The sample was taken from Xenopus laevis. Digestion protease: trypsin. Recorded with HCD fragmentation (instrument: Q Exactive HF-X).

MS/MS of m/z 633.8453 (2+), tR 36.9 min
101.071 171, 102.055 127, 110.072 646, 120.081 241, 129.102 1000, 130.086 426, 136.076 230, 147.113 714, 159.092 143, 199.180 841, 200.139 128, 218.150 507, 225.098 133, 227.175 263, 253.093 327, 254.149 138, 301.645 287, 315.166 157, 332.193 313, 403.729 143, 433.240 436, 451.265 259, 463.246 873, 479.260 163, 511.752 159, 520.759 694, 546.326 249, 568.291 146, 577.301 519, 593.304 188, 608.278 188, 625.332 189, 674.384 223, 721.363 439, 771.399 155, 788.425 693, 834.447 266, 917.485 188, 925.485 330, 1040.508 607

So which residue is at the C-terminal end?
Lysine, K.

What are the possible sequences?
{"ILDHNQLTNAK": "almost certain, 99%"}

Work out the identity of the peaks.
Q immonium at 101.071 | H immonium at 110.072 | y1-18 at 129.102 | y1-17 at 130.086 | y1 at 147.113 | a2 at 199.180 | y2-18 at 200.139 | y2 at 218.150 | internal DH-28 at 225.098 | b2 at 227.175 | internal DH at 253.093 | y3-17 at 315.166 | y3 at 332.193 | y4 at 433.240 | a4 at 451.265 | y8^2 at 463.246 | b4 at 479.260 | y9-18^2 at 511.752 | y9^2 at 520.759 | y5 at 546.326 | y10-18^2 at 568.291 | y10^2 at 577.301 | b5 at 593.304 | precursor-17^2 at 625.332 | y6 at 674.384 | b6 at 721.363 | y7-17 at 771.399 | y7 at 788.425 | b7 at 834.447 | b8-18 at 917.485 | y8 at 925.485 | y9 at 1040.508

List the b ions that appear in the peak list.
b2, b4, b5, b6 and b7.

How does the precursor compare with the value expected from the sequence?
The calculated m/z comes out at 633.8437, for an error of +2.6 ppm.

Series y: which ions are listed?
y1, y2, y3, y4, y5, y6, y7, y8, y9 and y10.

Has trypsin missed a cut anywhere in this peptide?
Missed sites: 0.